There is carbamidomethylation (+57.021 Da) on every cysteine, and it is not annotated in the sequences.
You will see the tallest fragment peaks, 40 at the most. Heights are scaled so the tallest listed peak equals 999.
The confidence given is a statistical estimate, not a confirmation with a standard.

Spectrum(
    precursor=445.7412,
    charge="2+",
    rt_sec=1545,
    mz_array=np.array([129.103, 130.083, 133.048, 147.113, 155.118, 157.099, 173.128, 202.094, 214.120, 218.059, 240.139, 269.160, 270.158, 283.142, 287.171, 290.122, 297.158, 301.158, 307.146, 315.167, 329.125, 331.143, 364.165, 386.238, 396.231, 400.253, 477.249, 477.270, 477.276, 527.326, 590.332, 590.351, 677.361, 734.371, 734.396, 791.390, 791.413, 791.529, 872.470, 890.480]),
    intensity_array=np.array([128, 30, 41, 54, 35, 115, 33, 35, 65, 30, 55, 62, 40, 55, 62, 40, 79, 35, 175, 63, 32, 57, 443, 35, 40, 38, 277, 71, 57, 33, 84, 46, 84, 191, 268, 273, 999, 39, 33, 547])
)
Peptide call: VGGSILGCK (confident, 99%)
PTMs: only the fixed ones; Formula: C37H67N11O12S; Calculated mass: 889.4691 Da; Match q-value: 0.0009; Order not shown by the fragments: none
Labelled peaks: 791.413 = y8 | 890.480 = precursor | 364.165 = y3 | 477.249 = y4 | 734.396 = y7 | 307.146 = y2 | 129.103 = a2 | 157.099 = b2 | 590.332 = y5 | 677.361 = y6 | 214.120 = b3 | 315.167 = int(GGSI) | 331.143 = int(LGC) | 283.142 = b4-H2O | 147.113 = y1 | 290.122 = y2-NH3 | 396.231 = b5-H2O | 527.326 = b6 | 218.059 = int(GC)

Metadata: Digest: trypsin. Measurements were performed with TripleTOF 5600 as the instrument.